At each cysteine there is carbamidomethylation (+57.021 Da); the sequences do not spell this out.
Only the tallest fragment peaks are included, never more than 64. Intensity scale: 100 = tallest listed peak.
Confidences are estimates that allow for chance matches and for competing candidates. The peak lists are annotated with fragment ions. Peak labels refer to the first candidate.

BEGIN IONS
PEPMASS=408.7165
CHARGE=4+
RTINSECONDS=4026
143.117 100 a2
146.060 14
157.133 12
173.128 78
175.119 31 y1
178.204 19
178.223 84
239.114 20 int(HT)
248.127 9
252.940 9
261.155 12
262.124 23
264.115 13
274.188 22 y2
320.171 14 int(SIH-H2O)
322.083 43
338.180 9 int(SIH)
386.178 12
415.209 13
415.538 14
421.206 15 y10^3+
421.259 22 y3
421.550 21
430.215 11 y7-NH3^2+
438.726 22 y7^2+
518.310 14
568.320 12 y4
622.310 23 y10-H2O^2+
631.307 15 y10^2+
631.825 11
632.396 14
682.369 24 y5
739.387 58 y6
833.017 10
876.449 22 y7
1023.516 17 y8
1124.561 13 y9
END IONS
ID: GLSIHTFHGNFFVR, firm
Molecular formula: C77H110N22O18
Monoisotopic mass: 1630.8368 Da
Mass error: +0.0 ppm
Intensity explained: 52%
Bonds covered: 10 of 13
Source protein: Protein transport protein Sec24A (SEC24A, O95486)
Position in protein: 756-769
Protein's organism: Homo sapiens
Neutral mass: 1630.837 Da

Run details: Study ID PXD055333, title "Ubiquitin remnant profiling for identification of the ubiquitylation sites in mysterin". The sample originates from Homo sapiens. Sample conditions: strain: HEK293T; material: cells; genotype: mysterin RZ finger mutant (H4509A) overexpression; extract: K-ε-GG ubiquitin remnant peptide enrichment. Proteins were proteolysed with trypsin. Fragment spectra were generated by HCD and measured on Orbitrap Fusion Lumos.